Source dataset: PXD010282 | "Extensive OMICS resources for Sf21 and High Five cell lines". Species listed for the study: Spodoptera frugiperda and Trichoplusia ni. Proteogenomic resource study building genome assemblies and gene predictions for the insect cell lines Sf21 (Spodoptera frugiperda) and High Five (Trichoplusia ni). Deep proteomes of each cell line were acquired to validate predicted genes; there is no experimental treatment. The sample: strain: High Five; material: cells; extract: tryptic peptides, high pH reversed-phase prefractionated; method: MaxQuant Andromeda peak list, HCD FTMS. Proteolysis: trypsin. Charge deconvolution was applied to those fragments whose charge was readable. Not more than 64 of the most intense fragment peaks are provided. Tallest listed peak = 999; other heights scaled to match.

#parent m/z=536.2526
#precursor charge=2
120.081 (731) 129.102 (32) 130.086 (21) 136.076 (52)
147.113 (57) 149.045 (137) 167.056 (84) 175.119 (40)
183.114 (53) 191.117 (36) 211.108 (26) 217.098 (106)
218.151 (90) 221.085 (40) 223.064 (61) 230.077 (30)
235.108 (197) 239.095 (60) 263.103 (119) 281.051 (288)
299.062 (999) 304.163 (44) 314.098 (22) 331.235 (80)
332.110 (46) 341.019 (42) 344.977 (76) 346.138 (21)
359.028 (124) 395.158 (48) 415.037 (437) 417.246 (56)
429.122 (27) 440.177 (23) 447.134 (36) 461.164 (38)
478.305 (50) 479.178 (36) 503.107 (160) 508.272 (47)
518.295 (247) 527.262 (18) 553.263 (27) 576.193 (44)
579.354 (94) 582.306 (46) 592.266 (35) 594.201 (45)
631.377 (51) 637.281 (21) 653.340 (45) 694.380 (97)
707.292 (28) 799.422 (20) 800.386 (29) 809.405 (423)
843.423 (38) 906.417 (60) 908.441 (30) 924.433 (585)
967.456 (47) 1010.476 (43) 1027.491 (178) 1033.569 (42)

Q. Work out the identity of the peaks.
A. 120.081 -> immonium F, 129.102 -> y1-H2O+, 130.086 -> y1-NH3+, 147.113 -> y1+, 218.151 -> y2+, 235.108 -> a2+, 263.103 -> b2+, 314.098 -> internal DDT-H2O, 331.235 -> y3+, 332.110 -> internal DDT, 447.134 -> internal DDDT, 478.305 -> y4+, 479.178 -> internal DDTF, 576.193 -> b5-H2O+, 579.354 -> y5+, 594.201 -> b5+, 694.380 -> y6+, 809.405 -> y7+, 906.417 -> y8-H2O+, 924.433 -> y8+

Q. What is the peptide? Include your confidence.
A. {"FDDDTFLAK": "confident"}

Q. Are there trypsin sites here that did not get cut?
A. Zero.

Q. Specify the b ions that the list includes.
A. b2 and b5.

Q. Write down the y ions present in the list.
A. y1, y2, y3, y4, y5, y6, y7 and y8.